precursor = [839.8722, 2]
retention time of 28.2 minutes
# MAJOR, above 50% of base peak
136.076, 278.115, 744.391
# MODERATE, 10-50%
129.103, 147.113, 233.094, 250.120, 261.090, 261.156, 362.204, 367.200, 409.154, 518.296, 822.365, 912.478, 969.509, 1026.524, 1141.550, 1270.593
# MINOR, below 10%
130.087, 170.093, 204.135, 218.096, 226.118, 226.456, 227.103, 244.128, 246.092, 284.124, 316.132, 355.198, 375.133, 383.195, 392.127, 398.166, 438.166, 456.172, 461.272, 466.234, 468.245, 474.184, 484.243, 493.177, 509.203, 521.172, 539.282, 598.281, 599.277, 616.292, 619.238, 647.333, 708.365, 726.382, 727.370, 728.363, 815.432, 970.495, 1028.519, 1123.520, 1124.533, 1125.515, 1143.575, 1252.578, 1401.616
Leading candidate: YNMEN[Deamidated]GGPAPEGVTNK
How sure: very strong
Mods: deamidation on N5
Molecular formula: C70H107N19O27S
Calculated monoisotopic mass: 1677.7305 Da
Error: -0.4 ppm
Intensity explained: 79%
Cleavages seen: 14 of 15
Order not shown by the fragments: Y1-N2
Fragment ions: y1+ = 147.113; y2+ = 261.156; y3+ = 362.204; y4+ = 461.272; y5+ = 518.296; y6+ = 647.333; y7+ = 744.391; y8+ = 815.432; y9+ = 912.478; y10+ = 969.509; y11+ = 1026.524; y12+ = 1141.550; y13+ = 1270.593; y14+ = 1401.616; b2+ = 278.115; b3+ = 409.154; y1-H2O+ = 129.103; y1-NH3+ = 130.087; y2-NH3+ = 244.128; y7-H2O+ = 726.382; y7-NH3+ = 727.370; y12-NH3+ = 1124.533; y13-H2O+ = 1252.578; b2-NH3+ = 261.090; b3-NH3+ = 392.127; b4-NH3+ = 521.172; a2+ = 250.120; NM-CO internal = 218.096; GPA internal = 226.118; PE internal = 227.103; NM internal = 246.092; PEG internal = 284.124; NME internal = 375.133; PEGV internal = 383.195; PEGVT internal = 484.243; PEGVTN internal = 598.281; Y immonium = 136.076

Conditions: The protease used was trypsin. Fragmentation was done with HCD.